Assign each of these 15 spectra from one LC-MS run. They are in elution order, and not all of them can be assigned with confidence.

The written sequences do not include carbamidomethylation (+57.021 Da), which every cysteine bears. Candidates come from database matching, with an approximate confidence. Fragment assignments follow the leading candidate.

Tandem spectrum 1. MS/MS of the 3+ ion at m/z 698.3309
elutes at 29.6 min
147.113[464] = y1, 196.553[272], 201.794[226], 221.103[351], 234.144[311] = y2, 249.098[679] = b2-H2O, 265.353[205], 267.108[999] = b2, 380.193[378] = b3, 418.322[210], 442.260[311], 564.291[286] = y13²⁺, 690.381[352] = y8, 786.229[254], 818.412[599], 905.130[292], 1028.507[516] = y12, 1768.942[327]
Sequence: EHLVDNEEVSGGHAGAGSLSK, probability 90%
Monoisotopic mass: 2091.9821 Da; Precursor error: -5.4 ppm; Taxon: Sparus aurata; Precursor neutral mass: 2091.971 Da; Order not fixed by the main ion series: E1-H2, V4-E8, S10-H13, A14-L19

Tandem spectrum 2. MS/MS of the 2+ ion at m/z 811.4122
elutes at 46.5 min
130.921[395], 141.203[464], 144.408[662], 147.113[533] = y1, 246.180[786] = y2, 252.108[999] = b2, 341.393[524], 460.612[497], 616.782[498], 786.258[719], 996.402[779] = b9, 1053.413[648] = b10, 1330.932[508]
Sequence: HNEETGDNVGPLIVK, probability 90%
Monoisotopic mass: 1620.8107 Da; Precursor error: -0.6 ppm; Taxon: Sparus aurata; Precursor neutral mass: 1620.810 Da; Order not fixed by the main ion series: H1-N2, E3-V9, P11-I13

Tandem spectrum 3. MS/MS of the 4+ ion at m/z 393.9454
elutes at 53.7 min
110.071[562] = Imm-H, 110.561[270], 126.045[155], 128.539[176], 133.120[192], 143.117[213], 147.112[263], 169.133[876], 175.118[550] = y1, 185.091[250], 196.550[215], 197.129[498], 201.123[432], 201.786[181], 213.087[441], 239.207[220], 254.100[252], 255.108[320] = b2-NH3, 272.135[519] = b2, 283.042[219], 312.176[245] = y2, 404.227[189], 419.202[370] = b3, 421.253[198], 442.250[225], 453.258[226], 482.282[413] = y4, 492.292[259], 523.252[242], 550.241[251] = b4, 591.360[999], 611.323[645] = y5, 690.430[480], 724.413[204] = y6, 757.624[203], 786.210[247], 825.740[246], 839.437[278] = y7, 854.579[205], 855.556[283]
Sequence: DRFMSPDIEAVHR, probability 99%
Monoisotopic mass: 1571.7515 Da; Precursor error: +0.7 ppm; Taxon: Sparus aurata; Precursor neutral mass: 1571.752 Da; Order not fixed by the main ion series: D1-R2, S5-P6, A10-V11

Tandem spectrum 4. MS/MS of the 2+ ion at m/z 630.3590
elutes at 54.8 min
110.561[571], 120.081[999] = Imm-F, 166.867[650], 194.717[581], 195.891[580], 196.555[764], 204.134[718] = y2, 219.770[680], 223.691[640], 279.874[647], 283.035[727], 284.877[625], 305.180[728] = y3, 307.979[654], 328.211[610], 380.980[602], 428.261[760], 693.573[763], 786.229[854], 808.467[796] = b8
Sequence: RLGALAPEFTGK, probability 90%
Monoisotopic mass: 1258.7034 Da; Precursor error: +0.1 ppm; Taxon: Sparus aurata; Precursor neutral mass: 1258.703 Da; Order not fixed by the main ion series: R1-E8, G11-K12

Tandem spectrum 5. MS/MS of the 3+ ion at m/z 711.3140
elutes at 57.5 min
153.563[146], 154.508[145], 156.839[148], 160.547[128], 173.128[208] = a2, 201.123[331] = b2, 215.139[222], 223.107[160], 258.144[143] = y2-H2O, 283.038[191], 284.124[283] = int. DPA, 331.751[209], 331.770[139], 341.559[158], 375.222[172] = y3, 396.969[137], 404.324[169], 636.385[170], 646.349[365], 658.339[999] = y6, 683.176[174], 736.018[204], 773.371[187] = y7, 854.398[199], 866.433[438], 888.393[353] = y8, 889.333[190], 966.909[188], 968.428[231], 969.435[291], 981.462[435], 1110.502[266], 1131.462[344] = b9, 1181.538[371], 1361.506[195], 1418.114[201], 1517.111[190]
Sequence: ISYQDHEEELDDPADVEK, probability 90%
Monoisotopic mass: 2130.9229 Da; Precursor error: -1.3 ppm; Taxon: Sparus aurata; Precursor neutral mass: 2130.920 Da; Order not fixed by the main ion series: I1-S2, Y3-E9, P13-D15, V16-K18

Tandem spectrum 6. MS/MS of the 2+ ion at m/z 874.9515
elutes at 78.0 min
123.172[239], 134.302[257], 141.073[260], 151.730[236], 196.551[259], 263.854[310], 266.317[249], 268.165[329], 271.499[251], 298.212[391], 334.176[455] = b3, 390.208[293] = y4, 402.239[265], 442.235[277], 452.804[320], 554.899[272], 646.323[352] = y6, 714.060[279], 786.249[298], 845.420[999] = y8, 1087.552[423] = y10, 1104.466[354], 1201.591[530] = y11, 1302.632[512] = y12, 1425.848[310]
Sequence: YGLLTNEIAQQQASGR, probability 90%
Monoisotopic mass: 1747.8853 Da; Precursor error: +1.8 ppm; Taxon: Sparus aurata; Precursor neutral mass: 1747.888 Da; Order not fixed by the main ion series: Y1-L3, E7-I8, A9-Q10, A13-R16

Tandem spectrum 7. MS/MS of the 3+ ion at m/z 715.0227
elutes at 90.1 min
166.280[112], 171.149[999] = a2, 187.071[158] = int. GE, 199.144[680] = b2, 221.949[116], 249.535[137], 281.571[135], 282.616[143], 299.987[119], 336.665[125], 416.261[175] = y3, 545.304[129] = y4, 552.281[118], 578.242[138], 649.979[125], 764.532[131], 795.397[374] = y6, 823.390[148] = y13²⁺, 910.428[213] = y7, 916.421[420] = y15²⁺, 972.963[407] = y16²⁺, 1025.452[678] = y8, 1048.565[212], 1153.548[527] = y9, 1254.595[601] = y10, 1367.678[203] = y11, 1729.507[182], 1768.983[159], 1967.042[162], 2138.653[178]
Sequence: VVLGEYDLTKDDSYEQIR, probability 99%
Monoisotopic mass: 2142.0481 Da; Precursor error: -0.8 ppm; Taxon: Sparus aurata; Precursor neutral mass: 2142.046 Da; Order not fixed by the main ion series: G4-E5, Y6-D7, S13-Y14, Q16-R18

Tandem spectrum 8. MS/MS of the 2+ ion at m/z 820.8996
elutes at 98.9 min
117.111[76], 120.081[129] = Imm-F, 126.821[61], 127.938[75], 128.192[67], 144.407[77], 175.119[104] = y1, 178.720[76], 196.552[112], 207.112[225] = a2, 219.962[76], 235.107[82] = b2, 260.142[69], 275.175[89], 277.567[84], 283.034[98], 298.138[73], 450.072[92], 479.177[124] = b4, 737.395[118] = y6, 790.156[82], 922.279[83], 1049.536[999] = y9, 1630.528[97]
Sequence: SFEDLPSQAQSYIR, probability 90%
Monoisotopic mass: 1639.7842 Da; Precursor error: +0.3 ppm; Taxon: Sparus aurata; Precursor neutral mass: 1639.785 Da; Order not fixed by the main ion series: S1-F2, E3-D4, P6-Q8, A9-I13

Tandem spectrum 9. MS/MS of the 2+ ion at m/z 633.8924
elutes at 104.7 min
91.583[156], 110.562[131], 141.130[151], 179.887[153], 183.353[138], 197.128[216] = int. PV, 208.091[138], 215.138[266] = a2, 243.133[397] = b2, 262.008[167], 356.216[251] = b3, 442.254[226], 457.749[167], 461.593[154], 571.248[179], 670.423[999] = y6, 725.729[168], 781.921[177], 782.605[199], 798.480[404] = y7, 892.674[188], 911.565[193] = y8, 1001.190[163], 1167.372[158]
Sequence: ELLLQPVVISR, probability 90%
Monoisotopic mass: 1265.7707 Da; Precursor error: -0.4 ppm; Taxon: Sparus aurata; Precursor neutral mass: 1265.770 Da; Order not fixed by the main ion series: E1-L2, P6-R11

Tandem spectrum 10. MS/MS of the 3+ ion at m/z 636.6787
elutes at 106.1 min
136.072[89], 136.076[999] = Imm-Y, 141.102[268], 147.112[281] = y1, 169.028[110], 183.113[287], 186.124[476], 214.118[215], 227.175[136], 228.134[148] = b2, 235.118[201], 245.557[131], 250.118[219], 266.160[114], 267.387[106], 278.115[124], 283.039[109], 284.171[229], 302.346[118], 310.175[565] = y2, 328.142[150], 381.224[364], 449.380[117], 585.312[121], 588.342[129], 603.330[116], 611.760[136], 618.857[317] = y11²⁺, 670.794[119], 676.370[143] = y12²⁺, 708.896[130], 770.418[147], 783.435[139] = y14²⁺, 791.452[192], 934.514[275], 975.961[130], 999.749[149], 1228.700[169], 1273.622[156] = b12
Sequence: INDTIDFRGPSGLLVYK, probability 90%
Monoisotopic mass: 1907.0153 Da; Precursor error: -0.5 ppm; Taxon: Sparus aurata; Precursor neutral mass: 1907.014 Da; Order not fixed by the main ion series: I1-N2, T4-I5, F7-G12, L13-V15

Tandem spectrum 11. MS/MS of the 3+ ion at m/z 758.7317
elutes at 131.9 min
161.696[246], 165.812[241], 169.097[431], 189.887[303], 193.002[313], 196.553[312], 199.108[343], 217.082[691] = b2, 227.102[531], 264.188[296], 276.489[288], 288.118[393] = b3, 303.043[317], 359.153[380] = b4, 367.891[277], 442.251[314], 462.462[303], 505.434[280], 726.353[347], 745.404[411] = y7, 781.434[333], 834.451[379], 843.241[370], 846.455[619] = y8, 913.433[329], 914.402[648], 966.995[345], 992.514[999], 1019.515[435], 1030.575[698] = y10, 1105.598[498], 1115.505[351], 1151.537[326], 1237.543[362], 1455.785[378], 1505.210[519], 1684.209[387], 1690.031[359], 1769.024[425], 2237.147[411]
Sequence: SEAALSTALSQNAALTAELADVK, probability 90%
Monoisotopic mass: 2273.1751 Da; Precursor error: -0.8 ppm; Taxon: Sparus aurata; Precursor neutral mass: 2273.173 Da; Order not fixed by the main ion series: S1-E2, L5-A13, A14-L15, A17-K23

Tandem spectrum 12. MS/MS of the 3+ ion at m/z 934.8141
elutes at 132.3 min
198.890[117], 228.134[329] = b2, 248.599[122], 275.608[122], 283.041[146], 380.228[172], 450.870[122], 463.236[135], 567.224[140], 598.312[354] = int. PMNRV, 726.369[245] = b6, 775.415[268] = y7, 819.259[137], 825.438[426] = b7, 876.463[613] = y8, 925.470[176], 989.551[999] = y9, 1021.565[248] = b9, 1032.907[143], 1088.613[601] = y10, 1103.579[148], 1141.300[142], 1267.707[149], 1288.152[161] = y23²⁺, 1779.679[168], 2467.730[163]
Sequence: LNPMNRVPVMEDNGFVLTESDAILK, probability 90%
Monoisotopic mass: 2801.4092 Da; Precursor error: +4.0 ppm; Taxon: Sparus aurata; Precursor neutral mass: 2801.420 Da; Order not fixed by the main ion series: L1-N2, P3-R6, P8-V9, M10-F15, E19-K25

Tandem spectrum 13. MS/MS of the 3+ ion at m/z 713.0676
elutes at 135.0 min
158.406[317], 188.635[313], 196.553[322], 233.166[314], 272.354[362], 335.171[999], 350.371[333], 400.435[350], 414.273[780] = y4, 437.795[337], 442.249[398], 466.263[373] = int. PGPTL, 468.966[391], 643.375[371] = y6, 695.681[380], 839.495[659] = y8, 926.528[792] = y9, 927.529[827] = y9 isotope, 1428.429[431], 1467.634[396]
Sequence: ESAFVIPGPTLVSPVQTPIGK, probability 60%
Precursor neutral mass: 2136.181 Da

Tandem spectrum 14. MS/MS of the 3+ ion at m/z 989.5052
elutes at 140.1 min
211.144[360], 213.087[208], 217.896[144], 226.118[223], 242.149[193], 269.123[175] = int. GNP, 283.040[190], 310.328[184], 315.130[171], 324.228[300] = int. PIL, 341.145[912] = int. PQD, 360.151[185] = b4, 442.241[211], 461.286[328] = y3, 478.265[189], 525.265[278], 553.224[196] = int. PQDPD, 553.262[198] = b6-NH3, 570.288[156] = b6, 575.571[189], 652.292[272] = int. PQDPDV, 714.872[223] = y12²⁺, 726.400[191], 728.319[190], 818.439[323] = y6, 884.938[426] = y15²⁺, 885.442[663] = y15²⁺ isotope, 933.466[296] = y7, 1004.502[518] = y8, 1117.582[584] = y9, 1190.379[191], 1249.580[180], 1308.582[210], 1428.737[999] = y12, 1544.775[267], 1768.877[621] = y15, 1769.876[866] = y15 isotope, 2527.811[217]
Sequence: STGNPILLDSSIPQDPDVLADVEEWKK, probability 90%
Monoisotopic mass: 2965.4920 Da; Precursor error: +0.6 ppm; Taxon: Sparus aurata; Precursor neutral mass: 2965.494 Da; Order not fixed by the main ion series: S1-N4, P5-I6, L7-I12, P13-D15, P16-V18, V22-E24, W25-K27

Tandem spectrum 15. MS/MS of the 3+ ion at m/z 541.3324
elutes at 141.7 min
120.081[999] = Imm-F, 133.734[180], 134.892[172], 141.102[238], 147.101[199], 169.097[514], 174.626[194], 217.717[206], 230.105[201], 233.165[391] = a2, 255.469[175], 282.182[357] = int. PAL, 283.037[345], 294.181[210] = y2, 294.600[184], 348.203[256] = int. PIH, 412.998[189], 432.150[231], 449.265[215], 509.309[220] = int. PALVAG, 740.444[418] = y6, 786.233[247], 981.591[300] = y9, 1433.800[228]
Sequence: IFPALVAGLPIHVFK, probability 60%
Precursor neutral mass: 1620.975 Da

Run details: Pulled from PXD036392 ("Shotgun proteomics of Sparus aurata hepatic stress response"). The sample derives from Sparus aurata. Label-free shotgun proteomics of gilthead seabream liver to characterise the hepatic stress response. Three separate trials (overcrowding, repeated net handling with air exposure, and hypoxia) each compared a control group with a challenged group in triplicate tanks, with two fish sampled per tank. Sample conditions: material: liver; trial: overcrowding; time: 54 days. The peptides come from proteins digested with trypsin. Instrument = Q Exactive.